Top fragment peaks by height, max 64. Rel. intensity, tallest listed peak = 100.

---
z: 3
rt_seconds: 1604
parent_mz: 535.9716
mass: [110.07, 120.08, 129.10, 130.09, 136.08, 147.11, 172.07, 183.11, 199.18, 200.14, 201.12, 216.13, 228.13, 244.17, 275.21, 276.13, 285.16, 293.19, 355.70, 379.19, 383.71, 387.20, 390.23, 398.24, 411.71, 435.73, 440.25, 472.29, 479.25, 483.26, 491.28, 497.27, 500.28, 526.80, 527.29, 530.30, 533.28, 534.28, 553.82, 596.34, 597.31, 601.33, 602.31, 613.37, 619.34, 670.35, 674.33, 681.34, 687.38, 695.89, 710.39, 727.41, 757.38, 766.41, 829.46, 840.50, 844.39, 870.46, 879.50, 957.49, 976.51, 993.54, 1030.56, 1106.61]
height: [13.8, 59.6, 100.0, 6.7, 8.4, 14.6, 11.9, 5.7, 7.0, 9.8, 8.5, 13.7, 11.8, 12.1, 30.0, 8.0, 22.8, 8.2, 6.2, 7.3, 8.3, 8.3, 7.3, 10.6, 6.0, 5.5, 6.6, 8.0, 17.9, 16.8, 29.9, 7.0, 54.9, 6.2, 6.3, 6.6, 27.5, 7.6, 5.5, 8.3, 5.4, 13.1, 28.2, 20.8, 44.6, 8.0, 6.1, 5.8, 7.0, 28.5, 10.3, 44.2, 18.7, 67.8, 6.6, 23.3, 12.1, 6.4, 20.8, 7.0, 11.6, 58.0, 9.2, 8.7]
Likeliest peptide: SKGNLINLFQTDKK
Reliability: high
PTMs: none
Elemental formula: C71H120N20O22
Explained intensity: 77%
Protein: Tryptophan--tRNA ligase (Celly_1422, F0RHY5)
Residues: 196-209
Species: Cellulophaga lytica
Labelled peaks: y1 at 147.11, y2 at 275.21, y3 at 390.23, y4 at 491.28, y5 at 619.34, y6 at 766.41, y6²⁺ at 383.71, y7 at 879.50, y7²⁺ at 440.25, y8 at 993.54, y8²⁺ at 497.27, y9 at 1106.61, y9²⁺ at 553.82, y12²⁺ at 695.89, b2 at 216.13, b4 at 387.20, b5 at 500.28, b6 at 613.37, b7 at 727.41, b8 at 840.50, y1-H2O at 129.10, y1-NH3 at 130.09, y5-H2O at 601.33, y5-NH3 at 602.31, y8-NH3 at 976.51, b5-NH3 at 483.26, b6-NH3 at 596.34, b7-NH3 at 710.39, b7-NH3²⁺ at 355.70, a5 at 472.29, internal-GN at 172.07, internal-NL-CO at 200.14, internal-NL at 228.13, internal-FQ at 276.13, internal-GNL at 285.16, internal-GNLI at 398.24, immonium F at 120.08

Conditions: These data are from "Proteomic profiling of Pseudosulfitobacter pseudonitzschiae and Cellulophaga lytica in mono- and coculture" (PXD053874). The study's record names Cellulophaga lytica and Pseudosulfitobacter pseudonitzschiae. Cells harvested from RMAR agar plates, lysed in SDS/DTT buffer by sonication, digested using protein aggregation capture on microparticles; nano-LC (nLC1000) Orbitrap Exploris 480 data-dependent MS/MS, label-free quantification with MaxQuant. Sample conditions: material: cells from agar colonies; medium: RMAR agar (1.2% agar). For digestion, trypsin was used. Setup: Orbitrap Exploris 480, HCD.